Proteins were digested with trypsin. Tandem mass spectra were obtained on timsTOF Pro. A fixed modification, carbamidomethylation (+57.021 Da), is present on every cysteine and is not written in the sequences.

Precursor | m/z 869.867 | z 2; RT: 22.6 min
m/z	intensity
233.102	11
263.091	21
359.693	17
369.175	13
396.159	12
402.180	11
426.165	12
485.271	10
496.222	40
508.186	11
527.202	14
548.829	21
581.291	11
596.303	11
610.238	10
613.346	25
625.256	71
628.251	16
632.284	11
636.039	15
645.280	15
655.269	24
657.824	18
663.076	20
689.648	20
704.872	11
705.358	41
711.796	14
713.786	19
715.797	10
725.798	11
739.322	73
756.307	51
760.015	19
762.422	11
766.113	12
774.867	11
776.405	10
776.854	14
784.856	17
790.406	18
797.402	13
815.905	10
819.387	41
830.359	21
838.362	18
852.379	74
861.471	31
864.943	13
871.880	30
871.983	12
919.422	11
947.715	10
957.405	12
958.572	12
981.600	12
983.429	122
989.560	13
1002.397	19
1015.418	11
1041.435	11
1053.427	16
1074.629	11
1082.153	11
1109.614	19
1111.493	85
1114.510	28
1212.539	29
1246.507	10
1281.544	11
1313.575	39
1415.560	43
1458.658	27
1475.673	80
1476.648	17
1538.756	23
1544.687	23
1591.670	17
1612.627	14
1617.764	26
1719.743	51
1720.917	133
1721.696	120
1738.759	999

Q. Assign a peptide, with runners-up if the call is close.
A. MMYTTQMNIESDM[Oxidation]K
Estimated probability: 0.99

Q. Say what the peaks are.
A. 263.091 -> b2 | 527.202 -> b4 | 610.238 -> b5-H2O | 625.256 -> y5 | 628.251 -> b5 | 756.307 -> b6 | 852.379 -> y7 | 919.422 -> y8-CH4SO | 983.429 -> y8 | 1111.493 -> y9 | 1212.539 -> y10 | 1313.575 -> y11 | 1458.658 -> y12-H2O | 1476.648 -> y12

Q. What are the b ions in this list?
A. b2, b4, b5 and b6.

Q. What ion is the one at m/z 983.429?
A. The ion y8 gives the peak at m/z 983.429; it corresponds to the last 8 residues (MNIESDMK), charge 1+.